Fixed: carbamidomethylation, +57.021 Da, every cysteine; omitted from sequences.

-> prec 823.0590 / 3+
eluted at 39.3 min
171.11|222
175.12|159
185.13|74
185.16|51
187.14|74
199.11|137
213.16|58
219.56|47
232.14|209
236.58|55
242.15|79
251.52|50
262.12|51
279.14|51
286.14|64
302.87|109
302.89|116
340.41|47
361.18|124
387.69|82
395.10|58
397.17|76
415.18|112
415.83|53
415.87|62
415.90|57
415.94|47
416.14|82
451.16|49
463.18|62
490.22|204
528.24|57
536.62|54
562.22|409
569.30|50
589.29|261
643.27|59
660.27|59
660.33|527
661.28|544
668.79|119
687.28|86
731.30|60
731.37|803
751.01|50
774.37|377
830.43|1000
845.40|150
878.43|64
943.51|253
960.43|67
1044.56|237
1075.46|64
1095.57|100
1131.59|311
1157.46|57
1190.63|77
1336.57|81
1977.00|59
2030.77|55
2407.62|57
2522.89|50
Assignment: (+26)-TASEM(ox)VLADDNFSTIVAAVEEGR [85%]
PTMs: an acetaldehyde adduct on the N-terminus and oxidation on M5
Monoisotopic mass: 2466.1584 Da
Precursor error: -1.3 ppm
Neutral mass: 2466.155 Da
Marked peaks:
mz,ion
175.12,y1
232.14,y2
361.18,y3
490.22,y4
589.29,y5
660.33,y6
731.37,y7
830.43,y8
943.51,y9
1044.56,y10
1131.59,y11
199.11,b2
286.14,b3
415.18,b4
562.22,b5
661.28,b6
774.37,b7
845.40,b8
960.43,b9
1075.46,b10
1336.57,b12
397.17,b4-18
643.27,b6-18
171.11,a2
185.13,internal LA
185.16,internal VL-28
213.16,internal VL
242.15,internal VAA
262.12,internal NF
416.14,internal ADDN
463.18,internal SEM(ox)V

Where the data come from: The sample is from Mus musculus. Recorded for this sample: genotype: wild type; treatment: anti-DBT antibody pull-down. Proteins were proteolysed with trypsin. Spectra were recorded on Q Exactive using HCD fragmentation.